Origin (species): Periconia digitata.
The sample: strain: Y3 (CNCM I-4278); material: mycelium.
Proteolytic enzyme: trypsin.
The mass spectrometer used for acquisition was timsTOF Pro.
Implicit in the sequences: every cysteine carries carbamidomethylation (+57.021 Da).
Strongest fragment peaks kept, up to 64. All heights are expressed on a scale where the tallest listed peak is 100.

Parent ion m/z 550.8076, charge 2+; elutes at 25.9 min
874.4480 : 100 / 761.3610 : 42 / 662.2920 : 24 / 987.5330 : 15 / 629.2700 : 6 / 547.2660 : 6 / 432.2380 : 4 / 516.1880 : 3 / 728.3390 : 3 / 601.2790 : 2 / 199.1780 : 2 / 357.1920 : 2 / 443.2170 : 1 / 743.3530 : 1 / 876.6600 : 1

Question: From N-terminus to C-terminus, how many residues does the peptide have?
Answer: It contains 10 residues.

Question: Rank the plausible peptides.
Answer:
- IILVDDGEVK | 99%

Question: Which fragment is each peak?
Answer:
m/z 199.1780: a2
m/z 432.2380: y4
m/z 547.2660: y5
m/z 662.2920: y6
m/z 743.3530: y7-H2O
m/z 761.3610: y7
m/z 874.4480: y8
m/z 987.5330: y9

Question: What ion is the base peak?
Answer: m/z 874.4480 corresponds to y8, i.e. the last 8 residues (LVDDGEVK), charge 1+.

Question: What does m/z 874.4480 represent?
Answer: Peak at m/z 874.4480, assigned y8: the last 8 residues (LVDDGEVK), charge 1+.

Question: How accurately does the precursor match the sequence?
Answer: Calculation gives m/z 550.8135, hence an error of -10.8 ppm.

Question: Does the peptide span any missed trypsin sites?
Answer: Zero missed sites.